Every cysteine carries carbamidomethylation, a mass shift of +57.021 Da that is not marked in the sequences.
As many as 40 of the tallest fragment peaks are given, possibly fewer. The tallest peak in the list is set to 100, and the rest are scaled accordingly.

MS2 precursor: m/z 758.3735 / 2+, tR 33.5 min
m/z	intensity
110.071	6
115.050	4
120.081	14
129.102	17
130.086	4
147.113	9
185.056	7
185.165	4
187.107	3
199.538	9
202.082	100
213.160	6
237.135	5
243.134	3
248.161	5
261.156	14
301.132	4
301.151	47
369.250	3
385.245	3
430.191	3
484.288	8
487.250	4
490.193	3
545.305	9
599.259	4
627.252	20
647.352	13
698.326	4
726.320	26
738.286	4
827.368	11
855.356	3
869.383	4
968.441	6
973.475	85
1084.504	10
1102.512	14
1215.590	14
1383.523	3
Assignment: SNVLEPNDYHVTK
Certainty: near certain
Theoretical neutral mass: 1514.7365 Da
Precursor mass error: -2.7 ppm
Intensity explained: 80%
Bonds covered: 8 of 12
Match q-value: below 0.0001
Species: Schistosoma mansoni
Neutral mass: 1514.732 Da
Explained peaks: b2 202.08, y8 973.48, b3 301.15, int. PNDYHV 726.32, int. PNDYH 627.25, y1-H2O 129.10, y9 1102.51, y10 1215.59, y5 647.35, y9-H2O 1084.50, y1 147.11, y4 484.29, b2-NH3 185.06, int. VL 213.16, imm(H) 110.07, y2 248.16, int. HV 237.14, y1-NH3 130.09, int. VL-CO 185.17, int. YH 301.13, int. PNDY 490.19, int. LE 243.13

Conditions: Source organism: Schistosoma mansoni. enzyme=trypsin.